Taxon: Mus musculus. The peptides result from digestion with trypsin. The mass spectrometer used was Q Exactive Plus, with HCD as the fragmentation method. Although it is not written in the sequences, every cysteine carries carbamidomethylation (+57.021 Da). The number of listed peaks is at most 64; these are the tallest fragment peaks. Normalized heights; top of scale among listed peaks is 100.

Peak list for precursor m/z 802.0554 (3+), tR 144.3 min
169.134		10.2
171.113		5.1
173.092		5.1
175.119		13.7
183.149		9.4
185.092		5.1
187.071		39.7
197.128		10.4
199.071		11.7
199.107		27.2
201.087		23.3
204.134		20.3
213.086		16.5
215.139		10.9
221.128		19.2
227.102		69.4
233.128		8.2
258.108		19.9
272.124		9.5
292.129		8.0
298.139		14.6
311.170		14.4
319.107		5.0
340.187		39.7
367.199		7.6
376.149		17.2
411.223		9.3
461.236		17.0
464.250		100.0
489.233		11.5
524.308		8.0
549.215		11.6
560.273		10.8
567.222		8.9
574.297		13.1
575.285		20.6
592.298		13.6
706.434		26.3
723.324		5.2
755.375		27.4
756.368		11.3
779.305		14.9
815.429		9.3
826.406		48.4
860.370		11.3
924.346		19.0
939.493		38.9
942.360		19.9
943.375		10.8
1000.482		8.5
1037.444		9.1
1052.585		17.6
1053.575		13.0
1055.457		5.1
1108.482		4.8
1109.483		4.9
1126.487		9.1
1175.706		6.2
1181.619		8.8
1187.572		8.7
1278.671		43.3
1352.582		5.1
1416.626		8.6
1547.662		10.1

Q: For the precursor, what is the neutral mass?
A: Evaluating 3 × (m/z − 1.00728) gives 2403.144 Da.

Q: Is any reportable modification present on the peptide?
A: No, none to report.

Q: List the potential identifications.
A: TFCGTPDYIAPEIIAYQPYGK
Conf.: 0.99

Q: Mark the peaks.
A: 171.113 int. TP-CO, 185.092 int. PD-CO, 199.107 int. TP, 204.134 y2, 213.086 int. PD, 221.128 a2, 227.102 int. PE, 292.129 int. YQ, 298.139 int. APE, 319.107 int. CGT, 340.187 int. PEI, 367.199 y3, 376.149 int. PDY, 411.223 int. IAPE, 464.250 y4, 489.233 int. PDYI, 524.308 int. PEIIA, 549.215 b5-H2O, 560.273 int. PDYIA, 567.222 b5, 575.285 y5-NH3, 755.375 y6, 779.305 b7, 826.406 y7, 924.346 b8-H2O, 939.493 y8, 942.360 b8, 1037.444 b9-H2O, 1052.585 y9, 1055.457 b9, 1108.482 b10-H2O, 1109.483 b10-H2O+i, 1126.487 b10, 1181.619 y10, 1278.671 y11, 1352.582 b12

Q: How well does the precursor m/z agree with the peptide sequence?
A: The theoretical value, m/z 802.0558, yields a relative error of -0.5 ppm.

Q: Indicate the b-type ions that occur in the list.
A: b5, b7, b8, b9, b10 and b12.